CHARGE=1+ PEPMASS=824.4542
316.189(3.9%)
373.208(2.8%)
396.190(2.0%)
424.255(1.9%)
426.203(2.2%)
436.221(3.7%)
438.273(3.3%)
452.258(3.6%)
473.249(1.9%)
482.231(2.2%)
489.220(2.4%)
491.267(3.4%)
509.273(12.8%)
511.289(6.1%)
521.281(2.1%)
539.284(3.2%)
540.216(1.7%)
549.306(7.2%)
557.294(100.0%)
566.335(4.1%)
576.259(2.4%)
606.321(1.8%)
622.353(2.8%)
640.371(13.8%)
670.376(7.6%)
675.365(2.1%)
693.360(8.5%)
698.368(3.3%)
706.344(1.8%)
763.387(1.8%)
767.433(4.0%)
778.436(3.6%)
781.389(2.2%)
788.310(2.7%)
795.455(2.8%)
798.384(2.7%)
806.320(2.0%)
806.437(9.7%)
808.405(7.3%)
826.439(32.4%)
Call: GPLPSGPSL
Chance of being right: 0.99
Could also be: none close
Monoisotopic mass: 823.4440 Da; Source protein: E3 SUMO-protein ligase PIAS3 (PIAS3, Q9Y6X2); Taxon: Homo sapiens; Measured neutral mass: 823.447 Da; Stretches of unproven order: P4-S5
Peaks accounted for: [(316.189, "y3"), (373.208, "y4"), (424.255, "a5"), (426.203, "internal PSGPS"), (452.258, "b5"), (491.267, "b6-H2O"), (509.273, "b6"), (539.284, "y6-H2O"), (549.306, "internal PLPSGP"), (557.294, "y6"), (606.321, "b7"), (670.376, "y7"), (693.360, "b8"), (767.433, "y8"), (806.437, "p-H2O")]

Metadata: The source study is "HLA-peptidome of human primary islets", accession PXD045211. Sample from Homo sapiens. Recorded for this sample: material: pancreatic islets; clinical group: non-diabetic donor; treatment: none (untreated); extract: HLA class I-bound peptides (W6/32 immunoprecipitation). Take into account that no protease digestion was applied to these peptides. Instrument of acquisition: timsTOF SCP.